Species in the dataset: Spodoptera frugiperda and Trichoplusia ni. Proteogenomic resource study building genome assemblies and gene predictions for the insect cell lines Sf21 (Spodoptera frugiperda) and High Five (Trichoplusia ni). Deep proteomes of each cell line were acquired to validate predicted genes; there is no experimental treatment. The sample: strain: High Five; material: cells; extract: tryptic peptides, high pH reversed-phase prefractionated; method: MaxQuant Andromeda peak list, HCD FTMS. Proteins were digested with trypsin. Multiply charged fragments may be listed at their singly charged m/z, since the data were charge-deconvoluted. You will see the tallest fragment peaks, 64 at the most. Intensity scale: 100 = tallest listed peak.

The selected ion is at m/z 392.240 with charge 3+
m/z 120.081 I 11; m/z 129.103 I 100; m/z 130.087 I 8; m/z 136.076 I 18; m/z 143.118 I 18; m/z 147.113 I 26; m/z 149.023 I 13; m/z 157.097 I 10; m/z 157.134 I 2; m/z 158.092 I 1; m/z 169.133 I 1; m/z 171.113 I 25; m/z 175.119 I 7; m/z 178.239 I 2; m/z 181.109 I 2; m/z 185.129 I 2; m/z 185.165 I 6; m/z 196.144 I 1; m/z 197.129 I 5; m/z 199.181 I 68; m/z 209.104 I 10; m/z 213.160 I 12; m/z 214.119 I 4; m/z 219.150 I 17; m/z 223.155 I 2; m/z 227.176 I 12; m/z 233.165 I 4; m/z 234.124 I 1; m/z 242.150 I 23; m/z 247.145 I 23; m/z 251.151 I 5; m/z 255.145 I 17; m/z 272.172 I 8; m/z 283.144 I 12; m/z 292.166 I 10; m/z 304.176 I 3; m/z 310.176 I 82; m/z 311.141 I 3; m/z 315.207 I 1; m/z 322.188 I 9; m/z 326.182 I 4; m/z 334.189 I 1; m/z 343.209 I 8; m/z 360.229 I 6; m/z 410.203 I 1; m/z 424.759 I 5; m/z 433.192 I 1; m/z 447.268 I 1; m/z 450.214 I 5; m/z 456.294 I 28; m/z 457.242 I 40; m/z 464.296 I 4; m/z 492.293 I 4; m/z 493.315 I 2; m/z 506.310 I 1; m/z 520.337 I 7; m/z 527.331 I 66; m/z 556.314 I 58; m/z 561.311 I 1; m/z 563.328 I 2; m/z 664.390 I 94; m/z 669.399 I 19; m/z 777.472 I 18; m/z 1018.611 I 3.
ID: GVGLALHALAPR
Confidence: 99%
Elemental formula: C53H91N17O13 | Monoisotopic mass: 1173.6982 Da | Explained intensity: 42% | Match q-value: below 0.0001 | From protein: EIF-2-alpha kinase activator GCN1 (LOC113504678, A0A7E5WRW0) | Organism: Trichoplusia ni | Residues the ladder does not order: G1-V2
Fragment assignments: {"a2": 129.10, "y6": 664.39, "y5": 527.33, "y4": 456.29, "internal GLA": 242.15, "y7": 777.47, "y2-17": 255.15, "b2": 157.10, "internal ALH": 322.19, "y3": 343.21, "y2": 272.17, "y1": 175.12, "y8^2+": 424.76, "b3": 214.12, "y3-17": 326.18, "y10": 1018.61, "b6-18": 493.32, "y1-17": 158.09}